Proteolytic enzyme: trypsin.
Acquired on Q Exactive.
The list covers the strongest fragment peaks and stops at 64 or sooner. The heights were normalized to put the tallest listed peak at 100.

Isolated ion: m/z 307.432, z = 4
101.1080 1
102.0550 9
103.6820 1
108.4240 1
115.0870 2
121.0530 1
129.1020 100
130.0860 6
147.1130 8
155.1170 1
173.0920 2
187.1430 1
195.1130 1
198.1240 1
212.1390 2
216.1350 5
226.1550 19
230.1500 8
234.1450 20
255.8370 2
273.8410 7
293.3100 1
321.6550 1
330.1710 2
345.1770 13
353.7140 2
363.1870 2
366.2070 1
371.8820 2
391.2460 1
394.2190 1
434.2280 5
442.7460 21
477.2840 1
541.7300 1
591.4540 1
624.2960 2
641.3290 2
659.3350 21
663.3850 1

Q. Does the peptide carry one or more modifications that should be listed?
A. No.

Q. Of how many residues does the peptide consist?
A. Residue count: 11.

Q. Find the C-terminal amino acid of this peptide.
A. It is lysine (K).

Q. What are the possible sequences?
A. LTKPKPQAESK
Conf.: 0.99

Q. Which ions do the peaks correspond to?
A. 101.1080 [imm(K)], 102.0550 [imm(E)], 129.1020 [y1-H2O], 130.0860 [y1-NH3], 147.1130 [y1], 173.0920 [y3-H2O^2], 187.1430 [a2], 212.1390 [internal-TK-H2O], 216.1350 [y2-H2O], 226.1550 [internal-KP], 230.1500 [internal-TK], 234.1450 [y2], 321.6550 [y6-NH3^2], 330.1710 [y6^2], 345.1770 [y3-H2O], 363.1870 [y3], 371.8820 [y10^3], 394.2190 [y7^2], 434.2280 [y4], 442.7460 [y8^2], 641.3290 [y6-H2O], 659.3350 [y6]

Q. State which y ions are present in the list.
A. y1, y2, y3, y4, y6, y7, y8 and y10.

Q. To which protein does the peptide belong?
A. Pleiotrophin (Ptn, P63089), residues 144 to 154.

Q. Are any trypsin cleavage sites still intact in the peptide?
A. Zero.